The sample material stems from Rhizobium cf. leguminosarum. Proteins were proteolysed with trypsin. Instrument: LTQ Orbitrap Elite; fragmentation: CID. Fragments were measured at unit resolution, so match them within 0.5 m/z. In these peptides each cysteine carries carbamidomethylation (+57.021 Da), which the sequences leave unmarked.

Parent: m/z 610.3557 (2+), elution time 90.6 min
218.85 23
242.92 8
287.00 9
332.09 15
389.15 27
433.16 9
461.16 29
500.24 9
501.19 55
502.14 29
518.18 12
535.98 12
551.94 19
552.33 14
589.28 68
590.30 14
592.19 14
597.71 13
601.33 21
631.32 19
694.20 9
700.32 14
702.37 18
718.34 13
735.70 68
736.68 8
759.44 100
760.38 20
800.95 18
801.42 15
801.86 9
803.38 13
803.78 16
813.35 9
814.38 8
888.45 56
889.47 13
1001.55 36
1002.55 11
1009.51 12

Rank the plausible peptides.
FALEGLSITLR (99%)

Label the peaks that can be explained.
332.09: b3+
389.15: y3+
433.16: a4+
461.16: b4+
500.24: b5-H2O+
501.19: y9++
518.18: b5+
589.28: y5+
590.30: y5+ 13C
601.33: precursor-H2O++
631.32: b6+
700.32: b7-H2O+
702.37: y6+
718.34: b7+
759.44: y7+
760.38: y7+ 13C
803.38: a8+
813.35: b8-H2O+
888.45: y8+
889.47: y8+ 13C
1001.55: y9+
1002.55: y9+ 13C

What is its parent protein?
Short-chain dehydrogenase/reductase (A4A59_00925, A0A154ILK9, Rhizobium leguminosarum), residues 153 to 163; number of other genes with the same peptide: 17.

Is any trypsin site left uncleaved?
Count: 0.

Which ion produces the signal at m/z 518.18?
The signal at m/z 518.18 is annotated b5+: the first 5 residues (FALEG), charge 1+.

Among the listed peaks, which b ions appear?
b3, b4, b5, b6 and b7.